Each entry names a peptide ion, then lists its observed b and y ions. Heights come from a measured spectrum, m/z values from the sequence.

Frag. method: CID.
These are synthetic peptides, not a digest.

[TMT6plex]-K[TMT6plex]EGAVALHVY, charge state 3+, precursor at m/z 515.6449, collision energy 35
281.150 (4) [y2], 358.739 (1) [b2++], 418.208 (1) [y3], 422.768 (100) [b4++],
472.302 (1) [b5++], 507.821 (8) [b6++], 564.363 (47) [b7++], 632.893 (19) [b8++]

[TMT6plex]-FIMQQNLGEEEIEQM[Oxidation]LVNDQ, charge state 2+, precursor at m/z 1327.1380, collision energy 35
377.239 (2) [b1], 475.215 (3) [y4], 490.323 (10) [b2], 588.299 (10) [y5],
621.363 (15) [b3], 735.334 (23) [y6], 749.422 (15) [b4], 863.393 (20) [y7],
877.480 (23) [b5], 991.523 (35) [b6], 992.435 (48) [y8], 1104.607 (85) [b7],
1105.519 (47) [y9], 1161.629 (27) [b8], 1234.562 (32) [y10], 1290.671 (48) [b9],
1363.605 (13) [y11], 1419.714 (47) [b10], 1492.647 (7) [y12], 1548.757 (42) [b11],
1549.669 (48) [y13], 1661.841 (100) [b12], 1662.753 (73) [y14], 1776.796 (8) [y15],
1790.883 (40) [b13], 1904.854 (5) [y16], 1918.942 (27) [b14]

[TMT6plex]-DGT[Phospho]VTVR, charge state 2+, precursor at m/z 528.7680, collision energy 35
175.119 (26) [y1], 274.187 (27) [y2], 345.197 (32) [b1], 356.673 (2) [y6++],
375.235 (59) [y3], 402.219 (3) [b2], 474.303 (100) [y4], 583.233 (16) [b3],
682.301 (7) [b4], 712.339 (11) [y6], 783.349 (8) [b5], 882.417 (12) [b6]

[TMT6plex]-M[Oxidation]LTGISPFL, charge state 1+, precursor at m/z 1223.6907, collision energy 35
376.223 (1) [y3], 377.206 (3) [b1], 463.255 (1) [y4], 490.290 (6) [b2],
591.337 (11) [b3], 648.359 (19) [b4], 761.443 (74) [b5], 847.492 (5) [y8],
848.475 (100) [b6], 945.528 (2) [b7], 1092.596 (36) [b8]

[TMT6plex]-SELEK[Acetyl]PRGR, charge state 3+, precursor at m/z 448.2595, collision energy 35
175.119 (4) [y1], 232.140 (5) [y2], 243.151 (5) [y4++], 317.202 (5) [b1],
328.204 (100) [y5++], 388.242 (1) [y3], 392.725 (2) [y6++], 429.742 (5) [b5++],
478.269 (1) [b6++], 485.294 (6) [y4], 513.788 (7) [y8++], 556.319 (5) [b7++],
559.329 (15) [b3], 584.830 (9) [b8++], 655.400 (2) [y5], 688.371 (38) [b4],
858.477 (3) [b5]

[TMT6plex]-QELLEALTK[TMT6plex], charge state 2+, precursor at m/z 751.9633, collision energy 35
331.226 (1) [y4++], 358.229 (37) [b1], 376.276 (45) [y1], 477.323 (81) [y2],
487.271 (93) [b2], 573.353 (2) [y8++], 590.407 (60) [y3], 600.355 (85) [b3],
661.445 (100) [y4], 713.440 (80) [b4], 790.487 (82) [y5], 842.482 (100) [b5],
903.571 (80) [y6], 913.519 (74) [b6], 1016.655 (72) [y7], 1026.603 (65) [b7],
1127.651 (25) [b8], 1145.698 (55) [y8]

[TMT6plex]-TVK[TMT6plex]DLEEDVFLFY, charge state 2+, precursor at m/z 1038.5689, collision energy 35
329.150 (1) [y2], 572.853 (2) [b6++], 637.374 (3) [b7++], 694.887 (25) [b8++],
744.422 (16) [b9++], 787.544 (1) [b3], 817.956 (30) [b10++], 873.464 (1) [y12++],
874.498 (100) [b11++], 902.571 (6) [b4], 948.032 (52) [b12++], 1015.655 (6) [b5],
1144.698 (1) [b6], 1388.767 (2) [b8], 1487.836 (4) [b9], 1634.904 (1) [b10],
1747.988 (1) [b11]

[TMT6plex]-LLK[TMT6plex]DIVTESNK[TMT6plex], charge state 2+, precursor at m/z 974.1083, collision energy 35
343.254 (8) [b1], 376.276 (11) [y1], 456.338 (10) [b2], 490.319 (8) [y2],
521.357 (1) [b5++], 570.891 (2) [b6++], 577.351 (32) [y3], 621.415 (1) [b7++],
685.937 (5) [b8++], 706.393 (13) [y4], 729.453 (3) [b9++], 746.443 (9) [y9++],
786.474 (6) [b10++], 802.985 (26) [y10++], 807.441 (36) [y5], 813.596 (23) [b3],
906.509 (25) [y6], 928.623 (100) [b4], 1019.593 (62) [y7], 1041.707 (23) [b5],
1134.620 (25) [y8], 1140.776 (27) [b6], 1241.823 (7) [b7], 1370.866 (22) [b8],
1457.898 (5) [b9], 1491.878 (10) [y9], 1571.941 (9) [b10], 1604.962 (9) [y10]

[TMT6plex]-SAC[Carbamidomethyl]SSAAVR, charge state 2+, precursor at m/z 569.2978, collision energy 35
175.119 (26) [y1], 208.634 (1) [y4++], 274.187 (8) [y2], 317.202 (18) [b1],
345.224 (6) [y3], 375.682 (2) [y7++], 388.239 (41) [b2], 411.200 (2) [y8++],
416.262 (7) [y4], 503.294 (13) [y5], 548.270 (32) [b3], 590.326 (13) [y6],
635.302 (8) [b4], 722.334 (20) [b5], 750.356 (24) [y7], 793.371 (42) [b6],
821.393 (32) [y8], 864.408 (100) [b7], 963.477 (60) [b8]